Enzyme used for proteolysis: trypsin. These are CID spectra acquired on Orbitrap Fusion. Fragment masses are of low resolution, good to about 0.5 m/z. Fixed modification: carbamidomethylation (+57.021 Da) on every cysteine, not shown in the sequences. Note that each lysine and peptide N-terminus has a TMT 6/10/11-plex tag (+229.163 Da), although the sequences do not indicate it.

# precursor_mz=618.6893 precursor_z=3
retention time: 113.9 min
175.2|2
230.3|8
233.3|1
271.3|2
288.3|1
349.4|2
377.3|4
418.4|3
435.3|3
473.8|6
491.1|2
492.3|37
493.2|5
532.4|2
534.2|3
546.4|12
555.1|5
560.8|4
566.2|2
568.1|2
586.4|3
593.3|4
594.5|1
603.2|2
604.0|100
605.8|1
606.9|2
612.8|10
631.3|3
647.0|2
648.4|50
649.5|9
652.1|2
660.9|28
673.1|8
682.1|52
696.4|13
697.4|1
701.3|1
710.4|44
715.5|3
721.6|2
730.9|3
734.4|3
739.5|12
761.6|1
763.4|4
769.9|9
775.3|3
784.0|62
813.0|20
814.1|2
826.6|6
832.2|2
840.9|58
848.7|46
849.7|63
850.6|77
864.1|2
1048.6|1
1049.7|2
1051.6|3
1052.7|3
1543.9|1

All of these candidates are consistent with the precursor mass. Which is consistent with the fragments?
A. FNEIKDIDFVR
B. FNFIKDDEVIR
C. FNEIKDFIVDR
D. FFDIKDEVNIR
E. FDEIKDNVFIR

The peptide is FDEIKDNVFIR (E).

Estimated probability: 99%
Marked peaks:
ion	m/z
b(6)++	604.0
b(9)++	784.0
b(10)++	840.9
y(9)++	682.1
y(5)+	648.4
b(8)++	710.4
b(2)+	492.3
b(7)++	660.9
y(10)++	739.5
b(5)++	546.4
precursor-H2O+++	612.8
y(5)+ 13C	649.5
y(9)-H2O++	673.1
b(2)+ 13C	493.2
a(3)+	593.3
y(7)++	560.8
b(1)+	377.3
y(6)+	763.4
y(5)-NH3+	631.3
y(3)-NH3+	418.4
y(3)+	435.3
y(4)+	534.2
b(4)+	734.4
y(1)+	175.2
y(2)-NH3+	271.3
b(3)-H2O+	603.2